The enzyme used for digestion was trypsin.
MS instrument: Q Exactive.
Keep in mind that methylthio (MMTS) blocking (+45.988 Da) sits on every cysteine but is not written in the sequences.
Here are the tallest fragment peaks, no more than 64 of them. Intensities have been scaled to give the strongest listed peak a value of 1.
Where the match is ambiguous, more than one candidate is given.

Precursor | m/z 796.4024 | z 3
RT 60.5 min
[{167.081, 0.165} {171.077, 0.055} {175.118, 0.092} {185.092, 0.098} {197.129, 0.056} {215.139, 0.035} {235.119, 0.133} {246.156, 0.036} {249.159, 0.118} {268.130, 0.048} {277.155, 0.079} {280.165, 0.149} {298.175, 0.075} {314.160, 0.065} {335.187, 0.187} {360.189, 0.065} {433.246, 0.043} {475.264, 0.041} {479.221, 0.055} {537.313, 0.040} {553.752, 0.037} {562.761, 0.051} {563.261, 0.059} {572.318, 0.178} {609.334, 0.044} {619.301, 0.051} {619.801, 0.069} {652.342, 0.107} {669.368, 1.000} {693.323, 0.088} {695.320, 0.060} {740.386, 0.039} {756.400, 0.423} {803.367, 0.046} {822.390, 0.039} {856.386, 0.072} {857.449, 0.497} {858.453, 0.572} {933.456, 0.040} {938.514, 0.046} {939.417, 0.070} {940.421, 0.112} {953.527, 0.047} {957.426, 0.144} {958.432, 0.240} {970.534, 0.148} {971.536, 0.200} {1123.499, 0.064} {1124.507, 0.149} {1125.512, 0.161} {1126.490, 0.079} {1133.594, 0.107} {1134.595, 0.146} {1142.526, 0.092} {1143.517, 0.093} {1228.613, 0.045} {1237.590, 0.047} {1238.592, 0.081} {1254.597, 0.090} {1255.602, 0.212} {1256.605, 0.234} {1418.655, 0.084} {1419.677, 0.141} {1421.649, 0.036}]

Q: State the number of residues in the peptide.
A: It has 21 residues.

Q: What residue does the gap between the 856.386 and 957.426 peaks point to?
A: The peaks are 101.040 apart, matching threonine (T) with residue mass 101.048.

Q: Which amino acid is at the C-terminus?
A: Arginine, written R.

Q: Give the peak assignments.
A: 175.118: y1 +R, 246.156: y2 +A, 475.264: y4 +TQ, 572.318: y5 +P, 669.368: y6 +P, 335.187: y6++, 756.400: y7 +S, 857.449: y8 +T, 970.534: y9 +L, 1133.594: y10 +Y, 235.119: b2 +HP, 693.323: b6, 856.386: b7 +Y, 957.426: b8 +T, 479.221: b8++, 1254.597: b11 +PSL, 652.342: y6-NH3, 314.160: b3-H2O, 939.417: b8-H2O, 1123.499: b10-H2O, 167.081: int. PS-H2O, 185.092: int. PS, 197.129: int. LT-H2O, 215.139: int. LT, 249.159: int. LY-CO, 277.155: int. LY, 280.165: int. PSL-H2O, 298.175: int. PSL, 1134.595: y10 M+1

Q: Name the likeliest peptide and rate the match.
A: HPPICVYTPSLYLTSPPTQAR (confident)